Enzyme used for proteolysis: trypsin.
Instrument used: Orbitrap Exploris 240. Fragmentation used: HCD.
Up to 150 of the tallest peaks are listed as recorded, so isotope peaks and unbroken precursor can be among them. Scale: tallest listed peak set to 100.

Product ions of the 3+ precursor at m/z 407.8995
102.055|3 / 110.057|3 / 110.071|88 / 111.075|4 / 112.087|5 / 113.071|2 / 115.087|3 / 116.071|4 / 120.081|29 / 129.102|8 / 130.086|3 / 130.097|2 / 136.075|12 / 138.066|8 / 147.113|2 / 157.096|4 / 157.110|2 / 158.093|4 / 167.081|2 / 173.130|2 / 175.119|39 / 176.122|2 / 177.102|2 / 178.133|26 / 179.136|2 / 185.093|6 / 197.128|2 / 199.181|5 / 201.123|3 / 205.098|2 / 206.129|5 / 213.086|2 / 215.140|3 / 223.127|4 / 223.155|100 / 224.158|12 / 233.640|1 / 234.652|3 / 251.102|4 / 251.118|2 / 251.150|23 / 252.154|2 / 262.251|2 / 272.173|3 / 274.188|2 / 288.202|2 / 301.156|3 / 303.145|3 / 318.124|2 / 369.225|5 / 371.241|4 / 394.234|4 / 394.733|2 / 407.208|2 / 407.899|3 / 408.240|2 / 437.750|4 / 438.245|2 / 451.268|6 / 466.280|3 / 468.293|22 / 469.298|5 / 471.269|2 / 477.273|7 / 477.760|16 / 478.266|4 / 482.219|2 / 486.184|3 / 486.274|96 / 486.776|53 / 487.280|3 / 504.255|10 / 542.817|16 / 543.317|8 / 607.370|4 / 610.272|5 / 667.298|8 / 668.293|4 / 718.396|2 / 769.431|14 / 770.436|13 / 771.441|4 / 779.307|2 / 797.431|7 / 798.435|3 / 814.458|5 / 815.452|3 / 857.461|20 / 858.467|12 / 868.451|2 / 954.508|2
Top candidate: HIPSYRPPVR
Reliability: very high, 99%
Modified residues: none
Formula: C56H88N18O13
Calculated monoisotopic mass: 1220.6778 Da
Mass error: -0.9 ppm
Bonds covered: 8 of 9
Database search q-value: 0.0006
Observed mass: 1220.677 Da
Cleavage: one end was not made by the enzyme
Order not fixed by the main ion series: Y5-R6
Peaks accounted for:
223.16 a2
486.27 y8^2+
110.07 imm H
486.78 y8^2+ 13C
175.12 y1
251.15 b2
468.29 y4
857.46 y7-NH3
542.82 y9^2+
477.76 y8-NH3^2+
136.08 imm Y
224.16 a2 13C
858.47 y7-NH3 13C
504.26 int. PSYR
543.32 y9^2+ 13C
477.27 y8-H2O^2+
451.27 y4-NH3
185.09 int. PS
112.09 imm R-NH3
469.30 y4 13C
158.09 y1-NH3
607.37 y5-NH3
394.23 y6^2+
111.08 imm H 13C
478.27 y8-NH3^2+ 13C
251.10 int. SY
371.24 y3
437.75 y7^2+
157.10 int. PS-CO
407.90 precursor^3+
487.28 y8^2+ 13C2
234.65 y4^2+
394.73 y6^2+ 13C
954.51 y8-NH3
252.15 b2 13C
176.12 y1 13C
197.13 int. PV
167.08 int. PS-H2O
157.11 y1-H2O
274.19 y2